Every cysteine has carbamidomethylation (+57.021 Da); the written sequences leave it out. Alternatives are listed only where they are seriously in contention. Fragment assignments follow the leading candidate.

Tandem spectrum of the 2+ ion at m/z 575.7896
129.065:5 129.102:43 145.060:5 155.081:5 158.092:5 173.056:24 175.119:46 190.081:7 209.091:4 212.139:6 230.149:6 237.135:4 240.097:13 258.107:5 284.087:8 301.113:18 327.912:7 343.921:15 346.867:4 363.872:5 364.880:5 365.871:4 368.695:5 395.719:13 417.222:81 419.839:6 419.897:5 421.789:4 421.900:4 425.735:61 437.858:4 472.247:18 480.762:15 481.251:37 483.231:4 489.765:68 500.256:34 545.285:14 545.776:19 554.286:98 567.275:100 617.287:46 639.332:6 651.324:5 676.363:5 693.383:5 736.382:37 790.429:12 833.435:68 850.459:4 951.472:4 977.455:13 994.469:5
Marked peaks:
- y1 +R, 175.119
- y4 +PNN, 500.256
- y7 +PPR, 850.459
- y7 2+, 425.735
- y8 2+ +Q, 489.765
- b1 +(carb)-E, 173.056
- b2 +Q, 301.113
- b5 +PPR, 651.324
- y1-NH3, 158.092
- y4-NH3, 483.231
- y5-NH3, 639.332
- y6-NH3, 736.382
- y6-NH3 2+, 368.695
- y7-NH3, 833.435
- y7-NH3 2+, 417.222
- y8-NH3 2+, 481.251
- b2-NH3, 284.087
- a1, 145.060
- precursor-NH3 2+, 567.275
Call: (carb)-EQPPRPNNR [0.85]; alternatively other [0.15]
Modified residues: carbamylation on the N-terminus
Monoisotopic mass: 1149.5639 Da
Precursor error: +0.6 ppm
Backbone bonds with an ion: 4 of 8
Order taken from the database: P3-R5, P6-N8

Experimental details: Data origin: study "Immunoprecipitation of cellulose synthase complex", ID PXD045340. This one is from Arabidopsis thaliana. Experimental condition: material: seedlings; genotype: expressing LTi6b-GFP; treatment: control bait LTi6b-GFP; time: 10 days old; extract: GFP-Trap immunoprecipitation, on-bead trypsin digest. Proteins were cut into peptides with trypsin. Spectra from Q Exactive, fragmentation method HCD.